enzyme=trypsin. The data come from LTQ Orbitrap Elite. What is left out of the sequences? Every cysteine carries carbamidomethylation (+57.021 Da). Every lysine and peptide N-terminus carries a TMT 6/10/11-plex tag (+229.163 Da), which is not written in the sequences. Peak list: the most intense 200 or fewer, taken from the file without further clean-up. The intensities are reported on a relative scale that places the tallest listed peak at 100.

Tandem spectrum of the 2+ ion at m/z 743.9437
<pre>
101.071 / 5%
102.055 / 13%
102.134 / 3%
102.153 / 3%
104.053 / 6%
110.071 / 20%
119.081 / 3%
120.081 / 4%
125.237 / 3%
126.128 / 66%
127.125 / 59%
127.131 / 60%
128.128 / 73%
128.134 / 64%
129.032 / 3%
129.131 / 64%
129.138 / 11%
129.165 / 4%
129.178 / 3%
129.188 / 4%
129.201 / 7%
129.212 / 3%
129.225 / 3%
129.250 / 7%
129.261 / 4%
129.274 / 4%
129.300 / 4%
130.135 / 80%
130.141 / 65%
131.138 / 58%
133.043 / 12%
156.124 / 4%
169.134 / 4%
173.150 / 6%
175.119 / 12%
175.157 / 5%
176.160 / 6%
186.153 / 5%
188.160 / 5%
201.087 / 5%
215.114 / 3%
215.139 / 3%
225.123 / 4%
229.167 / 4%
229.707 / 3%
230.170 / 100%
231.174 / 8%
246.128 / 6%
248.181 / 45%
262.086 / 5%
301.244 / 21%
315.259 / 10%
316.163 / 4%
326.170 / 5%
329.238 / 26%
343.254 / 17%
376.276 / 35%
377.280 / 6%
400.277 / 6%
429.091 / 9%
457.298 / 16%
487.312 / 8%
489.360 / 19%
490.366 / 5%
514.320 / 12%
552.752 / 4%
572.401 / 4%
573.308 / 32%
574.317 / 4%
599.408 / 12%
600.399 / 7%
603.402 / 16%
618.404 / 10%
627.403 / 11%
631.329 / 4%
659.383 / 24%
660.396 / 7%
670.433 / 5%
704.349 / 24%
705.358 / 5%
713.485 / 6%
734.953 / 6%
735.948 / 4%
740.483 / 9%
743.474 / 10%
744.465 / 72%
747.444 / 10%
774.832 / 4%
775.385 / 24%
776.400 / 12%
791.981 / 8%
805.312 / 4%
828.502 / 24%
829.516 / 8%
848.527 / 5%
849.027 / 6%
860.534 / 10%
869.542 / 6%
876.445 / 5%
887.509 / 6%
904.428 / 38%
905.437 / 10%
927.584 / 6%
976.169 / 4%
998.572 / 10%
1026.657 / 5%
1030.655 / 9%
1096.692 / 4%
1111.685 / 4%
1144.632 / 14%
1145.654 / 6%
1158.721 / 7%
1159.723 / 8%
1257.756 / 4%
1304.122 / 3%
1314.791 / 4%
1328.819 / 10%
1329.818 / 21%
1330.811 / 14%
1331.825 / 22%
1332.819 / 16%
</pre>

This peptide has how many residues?
It contains 12 residues.

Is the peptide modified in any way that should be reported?
None.

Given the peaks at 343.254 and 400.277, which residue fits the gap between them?
A residue mass of 57.021, that of glycine (G), matches the observed gap of 57.023.

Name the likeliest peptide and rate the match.
IGSILDVVQTGR
Assignment confidence: 0.99

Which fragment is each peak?
m/z 101.071: imm. Q
m/z 126.128: tag reporter
m/z 127.125: tag reporter
m/z 127.131: tag reporter
m/z 128.128: tag reporter
m/z 128.134: tag reporter
m/z 129.131: tag reporter
m/z 129.138: tag reporter
m/z 130.135: tag reporter
m/z 130.141: tag reporter
m/z 131.138: tag reporter
m/z 175.119: y1
m/z 215.114: y2-NH3
m/z 230.170: cleaved tag
m/z 231.174: cleaved tag isotope
m/z 315.259: a1
m/z 316.163: y3-NH3
m/z 343.254: b1
m/z 400.277: b2
m/z 487.312: b3
m/z 572.401: a4
m/z 600.399: b4
m/z 659.383: y6
m/z 713.485: b5
m/z 734.953: precursor-H2O++
m/z 828.502: b6
m/z 887.509: y8
m/z 927.584: b7
m/z 1026.657: b8
m/z 1144.632: y11

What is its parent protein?
Protein associated with LIN7 2, MAGUK p55 family member (Pals2, B5DFE0), residues 445 to 456.

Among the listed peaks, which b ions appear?
b1, b2, b3, b4, b5, b6, b7 and b8.

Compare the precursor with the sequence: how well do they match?
The m/z should be 743.9432 in theory, so the error is +0.7 ppm.

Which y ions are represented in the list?
y1, y6, y8 and y11.